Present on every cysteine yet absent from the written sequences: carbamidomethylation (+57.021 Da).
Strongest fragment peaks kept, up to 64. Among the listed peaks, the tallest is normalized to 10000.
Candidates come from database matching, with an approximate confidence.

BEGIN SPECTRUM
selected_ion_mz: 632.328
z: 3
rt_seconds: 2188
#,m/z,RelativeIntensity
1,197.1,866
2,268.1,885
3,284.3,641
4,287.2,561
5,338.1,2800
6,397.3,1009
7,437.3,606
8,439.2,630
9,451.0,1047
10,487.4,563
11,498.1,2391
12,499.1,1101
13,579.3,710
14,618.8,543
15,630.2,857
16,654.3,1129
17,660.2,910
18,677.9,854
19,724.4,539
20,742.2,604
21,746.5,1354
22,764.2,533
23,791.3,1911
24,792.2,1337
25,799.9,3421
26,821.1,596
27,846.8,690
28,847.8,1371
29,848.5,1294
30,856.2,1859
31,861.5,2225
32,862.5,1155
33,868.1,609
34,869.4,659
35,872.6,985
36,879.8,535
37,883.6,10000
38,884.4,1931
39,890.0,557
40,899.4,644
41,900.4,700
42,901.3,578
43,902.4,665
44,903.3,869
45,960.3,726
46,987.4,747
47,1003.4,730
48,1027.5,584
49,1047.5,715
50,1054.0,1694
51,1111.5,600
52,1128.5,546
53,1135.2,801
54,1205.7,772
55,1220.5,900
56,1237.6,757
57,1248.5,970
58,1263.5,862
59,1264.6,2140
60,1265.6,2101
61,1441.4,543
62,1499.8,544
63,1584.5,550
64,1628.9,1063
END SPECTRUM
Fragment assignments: 268.1 (z2), 284.3 (y2), 397.3 (z3), 498.1 (z4), 654.3 (z5), 660.2 (c6), 791.3 (z14++), 847.8 (z15++), 856.2 (y15++), 872.6 (c8), 883.6 (c16++ or z16++), 1499.8 (c14), 1628.9 (c15)
Hits: {"LALLMTDPDAPSRTEHK": "99%"}
Molecular formula: C81H135N23O27S | Theoretical neutral mass: 1893.9618 Da | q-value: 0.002 | Source protein: Uncharacterized protein YLR179C (YLR179C, Q06252) | Location: 73-89 | Precursor neutral mass: 1893.962 Da | Order not fixed by the main ion series: L1-A2, L4-T6, D7-P8, D9-S12, H16-K17

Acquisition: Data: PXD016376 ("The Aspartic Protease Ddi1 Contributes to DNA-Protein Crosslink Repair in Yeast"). Origin (species): Saccharomyces cerevisiae. Recorded for this sample: material: chromatin fraction. The digestion used trypsin. Run on Orbitrap Fusion, fragmented with EThcD. Fragment tolerance: 0.5 m/z.